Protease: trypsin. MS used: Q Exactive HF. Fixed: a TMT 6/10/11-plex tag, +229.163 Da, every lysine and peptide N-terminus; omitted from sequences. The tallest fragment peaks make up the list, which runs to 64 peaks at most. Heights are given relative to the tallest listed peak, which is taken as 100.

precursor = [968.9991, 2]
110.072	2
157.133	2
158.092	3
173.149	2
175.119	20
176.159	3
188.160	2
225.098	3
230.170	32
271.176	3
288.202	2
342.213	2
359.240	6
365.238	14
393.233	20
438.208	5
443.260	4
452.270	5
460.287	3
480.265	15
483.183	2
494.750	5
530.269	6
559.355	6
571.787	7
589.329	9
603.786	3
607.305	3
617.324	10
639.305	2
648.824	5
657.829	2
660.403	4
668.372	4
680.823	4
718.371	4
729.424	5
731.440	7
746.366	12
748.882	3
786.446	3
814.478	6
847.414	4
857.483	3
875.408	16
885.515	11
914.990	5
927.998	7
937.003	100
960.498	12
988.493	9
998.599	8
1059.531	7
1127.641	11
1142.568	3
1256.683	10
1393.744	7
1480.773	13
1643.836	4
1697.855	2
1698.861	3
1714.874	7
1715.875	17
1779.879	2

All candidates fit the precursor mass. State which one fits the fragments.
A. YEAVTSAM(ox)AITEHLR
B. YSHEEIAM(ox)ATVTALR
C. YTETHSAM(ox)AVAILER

B, namely YSHEEIAM(ox)ATVTALR.

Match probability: 0.99
Fragment assignments: imm(H) at 110.07, y1-NH3 at 158.09, y1 at 175.12, tag ion at 230.17, y2-NH3 at 271.18, y2 at 288.20, y3-NH3 at 342.21, y3 at 359.24, a1 at 365.24, b1 at 393.23, y4-NH3 at 443.26, a2 at 452.27, y4 at 460.29, b2 at 480.27, SHEE internal at 483.18, b7^2 at 530.27, y5 at 559.36, a3 at 589.33, b8^2 at 603.79, b3 at 617.32, b9^2 at 639.31, y6 at 660.40, b10-H2O^2 at 680.82, a4 at 718.37, y7 at 731.44, b4 at 746.37, y8-CH4SO at 814.48, a5 at 847.41, b5 at 875.41, y9-CH4SO at 885.52, parent-CH4SO^2 at 937.00, parent-NH3^2 at 960.50, b6 at 988.49, y10-CH4SO at 998.60, b7 at 1059.53, y11-CH4SO at 1127.64, b8-CH4SO at 1142.57, y12-CH4SO at 1256.68, y13-CH4SO at 1393.74, y14-CH4SO at 1480.77